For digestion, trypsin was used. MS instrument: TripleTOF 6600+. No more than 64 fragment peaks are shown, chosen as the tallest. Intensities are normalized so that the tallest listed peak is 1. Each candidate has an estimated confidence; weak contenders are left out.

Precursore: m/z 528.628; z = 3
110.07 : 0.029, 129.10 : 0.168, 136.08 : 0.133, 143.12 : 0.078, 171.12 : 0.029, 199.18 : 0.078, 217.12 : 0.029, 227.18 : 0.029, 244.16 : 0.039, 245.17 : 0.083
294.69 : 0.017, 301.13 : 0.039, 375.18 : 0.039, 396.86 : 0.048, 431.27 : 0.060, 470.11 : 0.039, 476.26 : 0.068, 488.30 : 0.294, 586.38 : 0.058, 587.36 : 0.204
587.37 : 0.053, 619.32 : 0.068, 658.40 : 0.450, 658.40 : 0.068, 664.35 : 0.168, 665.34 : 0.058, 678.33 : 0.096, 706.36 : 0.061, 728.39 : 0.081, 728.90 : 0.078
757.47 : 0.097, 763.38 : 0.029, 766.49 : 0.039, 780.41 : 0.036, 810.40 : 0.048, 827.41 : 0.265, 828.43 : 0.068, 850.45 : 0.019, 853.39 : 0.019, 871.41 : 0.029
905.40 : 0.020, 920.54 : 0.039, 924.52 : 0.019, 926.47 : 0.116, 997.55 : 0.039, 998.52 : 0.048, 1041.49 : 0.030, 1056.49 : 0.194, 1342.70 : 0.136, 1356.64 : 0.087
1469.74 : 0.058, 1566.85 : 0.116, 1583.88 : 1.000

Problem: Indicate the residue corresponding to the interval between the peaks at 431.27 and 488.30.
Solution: A gap of 57.03 fits glycine (G), residue mass 57.02.

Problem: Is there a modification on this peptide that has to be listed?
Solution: Yes, the following: carbamidomethylation on C4.

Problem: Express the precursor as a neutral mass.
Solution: The neutral mass is 1582.862 Da, from (m/z − 1.00728) × 3.

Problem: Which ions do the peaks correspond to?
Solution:
ion	m/z
y3	431.27
y4	488.30
y5	587.36
y6	658.40
y7	757.47
y8	920.54
y11	1342.70
y12^2	728.39
b5	664.35
b6	827.41
b7	926.47
precursor	1583.88
immonium Y	136.08

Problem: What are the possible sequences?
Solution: KLYC(cam)VYVAVGQKR
Confidence: 99%

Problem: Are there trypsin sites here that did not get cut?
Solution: n = 2; after K1 and K12.

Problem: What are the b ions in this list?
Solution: b5, b6 and b7.

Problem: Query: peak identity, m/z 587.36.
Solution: The m/z 587.36 peak is y5, meaning the last 5 residues (VGQKR), charge 1+.